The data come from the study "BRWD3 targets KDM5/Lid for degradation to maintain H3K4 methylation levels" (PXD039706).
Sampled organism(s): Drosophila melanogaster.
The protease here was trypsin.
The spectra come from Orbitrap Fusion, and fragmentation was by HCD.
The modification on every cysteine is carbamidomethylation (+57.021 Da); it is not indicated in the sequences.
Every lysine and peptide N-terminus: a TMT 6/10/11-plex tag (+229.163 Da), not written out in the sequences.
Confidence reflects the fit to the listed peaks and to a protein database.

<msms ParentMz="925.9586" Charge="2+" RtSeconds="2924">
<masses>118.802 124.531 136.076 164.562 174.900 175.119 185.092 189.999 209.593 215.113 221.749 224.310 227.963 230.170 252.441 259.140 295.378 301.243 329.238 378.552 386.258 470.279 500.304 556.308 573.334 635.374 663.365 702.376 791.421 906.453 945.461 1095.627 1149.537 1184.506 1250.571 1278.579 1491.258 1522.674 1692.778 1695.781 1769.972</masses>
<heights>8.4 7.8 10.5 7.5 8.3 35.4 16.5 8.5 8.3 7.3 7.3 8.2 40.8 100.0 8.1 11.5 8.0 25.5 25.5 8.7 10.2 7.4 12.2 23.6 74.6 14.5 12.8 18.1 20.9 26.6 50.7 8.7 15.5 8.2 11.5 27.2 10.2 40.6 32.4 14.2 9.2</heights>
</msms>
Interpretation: VGGGYQDNEEPSLTR, firm
Modifications: only the fixed ones
Chemical formula: C75[13C]4H124N21[15N]O29
Calculated monoisotopic mass: 1849.9009 Da
Precursor mass error: +0.9 ppm
Matched intensity: 71%
Species: Drosophila melanogaster
Order taken from the database: N8-E9, P11-T14
Ion assignments: 175.119 (y1), 573.334 (y5), 702.376 (y6), 945.461 (y8), 1522.674 (y14), 329.238 (b1), 386.258 (b2), 500.304 (b4), 663.365 (b5), 791.421 (b6), 906.453 (b7), 1149.537 (b9), 1278.579 (b10), 259.140 (y2-NH3), 556.308 (y5-NH3), 301.243 (a1), 635.374 (a5), 185.092 (int. PS), 136.076 (immonium Y), 230.170 (tag ion)